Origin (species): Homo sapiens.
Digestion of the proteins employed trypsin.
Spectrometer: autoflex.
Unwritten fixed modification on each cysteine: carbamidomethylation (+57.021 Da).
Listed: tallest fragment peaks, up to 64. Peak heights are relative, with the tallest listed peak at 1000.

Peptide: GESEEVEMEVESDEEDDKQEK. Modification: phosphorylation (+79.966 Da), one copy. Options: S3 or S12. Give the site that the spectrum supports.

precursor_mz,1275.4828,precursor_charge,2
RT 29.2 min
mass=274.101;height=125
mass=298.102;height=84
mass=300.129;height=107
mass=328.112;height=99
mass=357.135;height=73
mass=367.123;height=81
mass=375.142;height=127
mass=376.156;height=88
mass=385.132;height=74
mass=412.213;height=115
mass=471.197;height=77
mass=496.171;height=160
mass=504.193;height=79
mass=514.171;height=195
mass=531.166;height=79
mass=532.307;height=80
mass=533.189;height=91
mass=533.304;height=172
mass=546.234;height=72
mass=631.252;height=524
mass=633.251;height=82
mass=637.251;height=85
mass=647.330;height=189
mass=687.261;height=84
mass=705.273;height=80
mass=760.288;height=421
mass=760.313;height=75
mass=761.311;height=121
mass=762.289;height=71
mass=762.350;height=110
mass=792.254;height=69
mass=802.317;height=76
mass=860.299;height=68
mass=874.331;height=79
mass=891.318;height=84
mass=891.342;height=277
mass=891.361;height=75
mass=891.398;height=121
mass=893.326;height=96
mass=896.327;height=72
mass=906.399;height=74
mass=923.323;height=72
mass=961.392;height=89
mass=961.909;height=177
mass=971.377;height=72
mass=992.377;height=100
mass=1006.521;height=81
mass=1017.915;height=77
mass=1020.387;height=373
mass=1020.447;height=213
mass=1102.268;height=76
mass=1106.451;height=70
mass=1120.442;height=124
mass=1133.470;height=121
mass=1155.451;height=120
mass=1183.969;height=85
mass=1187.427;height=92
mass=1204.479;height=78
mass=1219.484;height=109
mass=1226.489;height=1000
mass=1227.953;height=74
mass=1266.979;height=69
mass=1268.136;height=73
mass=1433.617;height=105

The modification is on S12: GESEEVEMEVES(+79.97)DEEDDKQEK. Modification at S12 explains b(6)+ at 631.252, b(7)+ at 760.288 and b(9)+ at 1020.387; modification at S3 does not.

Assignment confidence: 0.99
Explained peaks: 274.10 is b(3)+, 385.13 is b(4)-H2O+, 514.17 is b(5)-H2O+, 532.31 is y(4)+, 631.25 is b(6)+, 647.33 is y(5)+, 760.29 is b(7)+, 762.35 is y(6)+, 891.34 is b(8)+, 891.40 is y(7)+, 992.38 is a(9)+, 1020.39 is b(9)+, 1020.45 is y(8)+, 1133.47 is y(19)-H3PO4++, 1204.48 is y(10)-H3PO4+, 1226.49 is precursor-H3PO4++, 1266.98 is precursor-NH3++